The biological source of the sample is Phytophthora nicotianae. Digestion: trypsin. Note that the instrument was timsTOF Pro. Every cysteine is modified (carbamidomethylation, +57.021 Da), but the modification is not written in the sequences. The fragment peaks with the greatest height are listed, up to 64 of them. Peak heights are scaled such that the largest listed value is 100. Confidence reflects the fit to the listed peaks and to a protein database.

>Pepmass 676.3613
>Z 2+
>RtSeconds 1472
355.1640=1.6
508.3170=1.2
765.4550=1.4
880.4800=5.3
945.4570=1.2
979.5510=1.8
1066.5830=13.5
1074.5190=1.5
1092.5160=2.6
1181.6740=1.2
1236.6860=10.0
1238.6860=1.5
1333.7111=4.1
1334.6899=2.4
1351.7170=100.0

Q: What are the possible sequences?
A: DGISVDKETFLK
Match confidence: 0.99

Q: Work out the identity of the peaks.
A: 355.1640 b4-H2O; 508.3170 y4; 765.4550 y6; 880.4800 y7; 945.4570 b9; 979.5510 y8; 1066.5830 y9; 1074.5190 b10-H2O; 1092.5160 b10; 1236.6860 y11; 1351.7170 prec

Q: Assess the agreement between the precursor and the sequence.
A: Error +3.7 ppm vs. calculated m/z 676.3588.

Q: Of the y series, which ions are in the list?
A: y4, y6, y7, y8, y9 and y11.

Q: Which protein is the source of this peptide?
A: non-specific serine/threonine protein kinase (AM587_10014038, A0A0W8CLA8), residues 46 to 57; it is shared, with other genes numbering 1.

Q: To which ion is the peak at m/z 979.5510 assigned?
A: The peak at m/z 979.5510 is y8: the last 8 residues (VDKETFLK), charge 1+.